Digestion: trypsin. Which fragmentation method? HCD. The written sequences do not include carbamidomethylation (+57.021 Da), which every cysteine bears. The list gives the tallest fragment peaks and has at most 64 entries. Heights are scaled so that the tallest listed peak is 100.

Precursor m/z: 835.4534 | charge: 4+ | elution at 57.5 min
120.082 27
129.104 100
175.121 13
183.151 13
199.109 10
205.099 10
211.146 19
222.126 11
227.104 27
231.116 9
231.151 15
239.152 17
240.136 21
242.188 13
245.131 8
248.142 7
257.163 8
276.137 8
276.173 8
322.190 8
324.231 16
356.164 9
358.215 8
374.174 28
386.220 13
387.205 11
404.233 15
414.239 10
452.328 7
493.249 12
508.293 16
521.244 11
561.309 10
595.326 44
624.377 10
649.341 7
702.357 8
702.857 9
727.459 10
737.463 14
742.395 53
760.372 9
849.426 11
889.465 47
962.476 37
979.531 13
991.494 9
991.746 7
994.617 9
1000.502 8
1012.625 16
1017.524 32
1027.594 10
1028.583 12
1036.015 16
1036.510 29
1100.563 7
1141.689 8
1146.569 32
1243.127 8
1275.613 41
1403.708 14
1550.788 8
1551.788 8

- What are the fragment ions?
  y_1 +R (175.12); y_2 +F (322.19); y_4 +SV (508.29); y_5 +S (595.33); y_6 +F (742.40); y_7 +F (889.47); y_8 +Q (1017.52); y_9 +E (1146.57); y_10 +E (1275.61); y_11 +K (1403.71); y_11^2 (702.36); y_12 +F (1550.79); y_13^2 +F (849.43); y_15^2 +PE (962.48); y_16^2 +F (1036.02); b_2 +KQ (257.16); b_3 +F (404.23); b_6 +PLL (727.46); b_9 +KGD (1027.59); y_8-NH3 (1000.50); b_2-H2O (239.15); b_2-NH3 (240.14); b_3-H2O (386.22); b_3-NH3 (387.21); internal PL-CO (183.15); internal PE-CO (199.11); internal PL (211.15); internal PE (227.10); internal LK (242.19); internal FP (245.13); internal QF-CO (248.14); internal QF (276.14); internal KF (276.17); internal PLL (324.23); internal FPE-H2O (356.16); internal FPL (358.22); internal FPE (374.17); internal LKGD (414.24); internal PLLK (452.33); internal FPEF (521.24); internal PLLKGD (624.38); internal PEFFK (649.34); immonium F (120.08); y_11^2 13C (702.86); y_16^2 13C (1036.51); y_12 13C (1551.79)

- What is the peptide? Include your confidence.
  KQFPLLKGDIKFPEFFKEEQFFSSVFR (near certain)

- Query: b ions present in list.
  b2, b3, b6 and b9.

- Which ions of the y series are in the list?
  y1, y2, y4, y5, y6, y7, y8, y9, y10, y11, y12, y13, y15 and y16.